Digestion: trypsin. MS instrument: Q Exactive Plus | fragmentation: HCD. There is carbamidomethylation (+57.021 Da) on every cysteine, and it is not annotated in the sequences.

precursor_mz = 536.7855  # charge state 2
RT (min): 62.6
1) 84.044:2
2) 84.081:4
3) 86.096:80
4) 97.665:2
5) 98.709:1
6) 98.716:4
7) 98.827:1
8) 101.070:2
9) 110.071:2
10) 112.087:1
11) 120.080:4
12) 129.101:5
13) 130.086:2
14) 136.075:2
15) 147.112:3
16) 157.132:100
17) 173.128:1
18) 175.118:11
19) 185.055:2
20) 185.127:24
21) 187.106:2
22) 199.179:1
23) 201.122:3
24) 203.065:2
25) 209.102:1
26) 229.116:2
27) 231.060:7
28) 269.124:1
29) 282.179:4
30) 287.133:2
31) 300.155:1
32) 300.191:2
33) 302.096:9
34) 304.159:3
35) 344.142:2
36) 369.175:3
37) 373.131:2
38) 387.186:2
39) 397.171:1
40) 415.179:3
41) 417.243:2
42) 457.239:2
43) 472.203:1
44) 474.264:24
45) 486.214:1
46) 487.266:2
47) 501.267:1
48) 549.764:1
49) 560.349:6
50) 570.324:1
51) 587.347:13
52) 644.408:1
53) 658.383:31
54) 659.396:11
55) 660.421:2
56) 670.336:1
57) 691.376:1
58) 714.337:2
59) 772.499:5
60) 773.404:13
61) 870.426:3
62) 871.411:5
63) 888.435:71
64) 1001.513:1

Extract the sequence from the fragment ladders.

Precursor neutral mass is 1071.556 Da (m/z 536.7855, charge state 2+).

Take water plus a proton (19.018) as the start and read the y series from the C-terminus:
y1 175.118: +156.100 = R
y2 304.159: +129.041 = E
y3 417.243: +113.084 = L/I
y4 474.264: +57.021 = G
y5 587.347: +113.083 = L/I
y6 658.383: +71.036 = A
y7 773.404: +115.021 = D
y8 888.435: +115.031 = a gap consistent with D
y9 1001.513: +113.078 = L/I
Beyond the last y ion, up to the whole peptide (MH+): 71.05 = A

b ladder as read from the N-terminus, with a proton (1.007) as the base:
b2 185.127: +184.120 = a gap (could be A + L/I, in either order)
b3 300.155: +115.028 = a gap consistent with D
b4 415.179: +115.024 = D
b5 486.214: +71.035 = A

These singly charged ions give only part of the sequence: AL<gap 115.028>DALGLER. Mass does not tell L from I, so L stands for either.

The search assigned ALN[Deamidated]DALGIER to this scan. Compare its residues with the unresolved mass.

115.028 = N[Deamidated] (calculated 115.027)
Peptide mass: 1071.556 Da (calculated).

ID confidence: 99%
Peaks accounted for: 84.044 -> Imm-E-H2O, 86.096 -> Imm-L/I, 112.087 -> Imm-R-NH3, 157.132 -> a2+, 175.118 -> y1+, 185.127 -> b2+, 201.122 -> internal LN[Deamidated]-CO, 203.065 -> internal N[Deamidated]D-CO, 229.116 -> internal LN[Deamidated], 231.060 -> internal N[Deamidated]D, 287.133 -> y2-NH3+, 300.155 -> b3+, 302.096 -> internal N[Deamidated]DA, 304.159 -> y2+, 344.142 -> internal LN[Deamidated]D, 387.186 -> a4+, 397.171 -> b4-H2O+, 415.179 -> b4+, 417.243 -> y3+, 457.239 -> y4-NH3+, 474.264 -> y4+, 486.214 -> b5+, 501.267 -> y9++, 570.324 -> y5-NH3+, 587.347 -> y5+, 658.383 -> y6+, 773.404 -> y7+, 870.426 -> y8-H2O+, 871.411 -> y8-NH3+, 888.435 -> y8+, 1001.513 -> y9+